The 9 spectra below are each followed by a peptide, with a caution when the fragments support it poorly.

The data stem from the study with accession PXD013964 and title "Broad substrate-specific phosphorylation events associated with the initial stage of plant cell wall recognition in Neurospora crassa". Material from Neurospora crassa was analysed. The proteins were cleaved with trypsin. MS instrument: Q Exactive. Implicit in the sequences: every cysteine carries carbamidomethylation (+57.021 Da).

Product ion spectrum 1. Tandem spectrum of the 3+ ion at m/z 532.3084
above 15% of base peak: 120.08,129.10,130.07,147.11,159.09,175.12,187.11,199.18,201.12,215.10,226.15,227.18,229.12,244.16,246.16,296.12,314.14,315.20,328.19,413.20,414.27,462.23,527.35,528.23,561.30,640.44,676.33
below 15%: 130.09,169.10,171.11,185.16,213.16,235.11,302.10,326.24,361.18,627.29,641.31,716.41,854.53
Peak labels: -
Candidate sequences: not identified

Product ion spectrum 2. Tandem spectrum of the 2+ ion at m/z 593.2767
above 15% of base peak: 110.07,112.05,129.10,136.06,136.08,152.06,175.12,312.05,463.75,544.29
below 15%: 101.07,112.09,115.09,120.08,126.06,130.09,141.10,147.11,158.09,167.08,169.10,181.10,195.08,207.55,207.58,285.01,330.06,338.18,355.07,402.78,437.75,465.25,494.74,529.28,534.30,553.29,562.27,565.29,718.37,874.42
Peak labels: -
Candidate sequences: unassigned

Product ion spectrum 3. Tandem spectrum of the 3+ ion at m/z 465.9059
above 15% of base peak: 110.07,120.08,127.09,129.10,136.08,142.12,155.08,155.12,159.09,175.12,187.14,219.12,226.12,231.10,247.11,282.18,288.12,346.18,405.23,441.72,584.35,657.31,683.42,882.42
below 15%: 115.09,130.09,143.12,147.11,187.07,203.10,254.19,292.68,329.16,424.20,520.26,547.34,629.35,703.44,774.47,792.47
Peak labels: -
Candidate sequences: no reliable match

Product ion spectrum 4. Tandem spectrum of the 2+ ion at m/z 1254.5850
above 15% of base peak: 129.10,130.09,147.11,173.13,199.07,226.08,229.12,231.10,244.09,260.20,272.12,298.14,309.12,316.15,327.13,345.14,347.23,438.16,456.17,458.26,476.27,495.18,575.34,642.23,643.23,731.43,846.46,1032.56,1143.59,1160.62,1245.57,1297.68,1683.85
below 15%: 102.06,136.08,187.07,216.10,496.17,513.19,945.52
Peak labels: -
Candidate sequences: unknown

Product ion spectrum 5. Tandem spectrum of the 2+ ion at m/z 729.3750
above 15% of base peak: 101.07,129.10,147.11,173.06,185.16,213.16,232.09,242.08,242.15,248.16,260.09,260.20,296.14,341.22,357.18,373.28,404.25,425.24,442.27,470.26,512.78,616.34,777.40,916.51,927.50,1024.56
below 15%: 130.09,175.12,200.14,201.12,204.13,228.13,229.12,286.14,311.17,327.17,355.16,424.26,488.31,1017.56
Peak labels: -
Candidate sequences: no peptide assigned

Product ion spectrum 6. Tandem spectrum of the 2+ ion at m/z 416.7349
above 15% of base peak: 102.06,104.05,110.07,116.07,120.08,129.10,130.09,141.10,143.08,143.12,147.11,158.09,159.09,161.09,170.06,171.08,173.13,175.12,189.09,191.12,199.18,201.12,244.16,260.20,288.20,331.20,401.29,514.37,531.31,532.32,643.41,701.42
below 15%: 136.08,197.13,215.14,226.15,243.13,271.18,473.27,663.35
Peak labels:
* 244.16 = y2
* 104.05 = M immonium
* 129.10 = y1-H2O
* 147.11 = y1
* 130.09 = y1-NH3
* 331.20 = y3
* 701.42 = y7
* 531.31 = y5
* 226.15 = y2-H2O
Candidate sequences:
1. MGLSLSPK (confidence 95%)
Precursor mass error: +3.4 ppm | Explained intensity: 27% | Protein: Biotin apo-protein ligase (NCU05516, Q7S6S3)

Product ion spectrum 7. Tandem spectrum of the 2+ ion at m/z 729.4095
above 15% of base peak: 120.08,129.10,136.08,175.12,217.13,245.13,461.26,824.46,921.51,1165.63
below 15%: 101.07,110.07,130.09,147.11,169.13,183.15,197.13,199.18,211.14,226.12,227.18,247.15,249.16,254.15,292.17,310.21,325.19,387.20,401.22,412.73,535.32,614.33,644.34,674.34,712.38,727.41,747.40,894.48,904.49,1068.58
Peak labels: -
Candidate sequences: no peptide assigned

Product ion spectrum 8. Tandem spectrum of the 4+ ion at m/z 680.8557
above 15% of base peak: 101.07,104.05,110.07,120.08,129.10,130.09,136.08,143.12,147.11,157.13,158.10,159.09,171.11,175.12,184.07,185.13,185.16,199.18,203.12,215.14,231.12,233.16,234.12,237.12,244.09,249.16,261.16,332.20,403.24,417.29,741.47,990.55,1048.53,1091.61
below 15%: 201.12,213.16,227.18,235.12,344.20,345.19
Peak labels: -
Candidate sequences: unidentified

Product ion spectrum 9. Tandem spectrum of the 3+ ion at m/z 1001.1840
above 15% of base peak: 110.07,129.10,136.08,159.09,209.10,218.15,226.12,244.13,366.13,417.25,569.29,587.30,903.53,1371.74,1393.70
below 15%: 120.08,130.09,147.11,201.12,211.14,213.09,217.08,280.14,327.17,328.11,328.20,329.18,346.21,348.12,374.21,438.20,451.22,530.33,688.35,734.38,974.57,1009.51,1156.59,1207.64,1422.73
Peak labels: -
Candidate sequences: unassigned